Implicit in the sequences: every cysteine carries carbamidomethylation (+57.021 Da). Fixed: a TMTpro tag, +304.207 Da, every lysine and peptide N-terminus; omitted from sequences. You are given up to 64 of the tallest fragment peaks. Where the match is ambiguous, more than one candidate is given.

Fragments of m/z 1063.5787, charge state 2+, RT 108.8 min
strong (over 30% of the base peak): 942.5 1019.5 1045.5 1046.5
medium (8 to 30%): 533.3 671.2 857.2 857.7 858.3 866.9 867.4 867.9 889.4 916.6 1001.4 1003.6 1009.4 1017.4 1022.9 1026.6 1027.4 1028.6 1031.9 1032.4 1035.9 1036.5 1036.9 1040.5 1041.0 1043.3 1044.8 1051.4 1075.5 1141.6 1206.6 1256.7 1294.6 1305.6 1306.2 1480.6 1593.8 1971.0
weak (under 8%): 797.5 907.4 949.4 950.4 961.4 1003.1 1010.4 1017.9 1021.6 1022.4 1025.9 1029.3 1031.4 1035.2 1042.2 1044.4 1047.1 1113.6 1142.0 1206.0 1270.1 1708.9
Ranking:
- LDLWQDTYVLLTGER, 45%
Neutral mass: 2125.143 Da
Peaks accounted for:
* 533.3 = b2
* 671.2 = y6-NH3
* 797.5 = y13^2
* 942.5 = b5-H2O
* 1051.4 = y9
* 1075.5 = b6
* 1294.6 = y11
* 1480.6 = y12
* 1593.8 = y13
* 1708.9 = y14

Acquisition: The sample analysed here came from Streptomyces formicae. Experimental condition: material: whole-cell biomass; medium: SFM agar; time: 5 days growth. Digestion protease: trypsin. Fragmentation: CID; instrument: Orbitrap Eclipse. Low-resolution MS/MS; allow 0.5 m/z on fragment masses.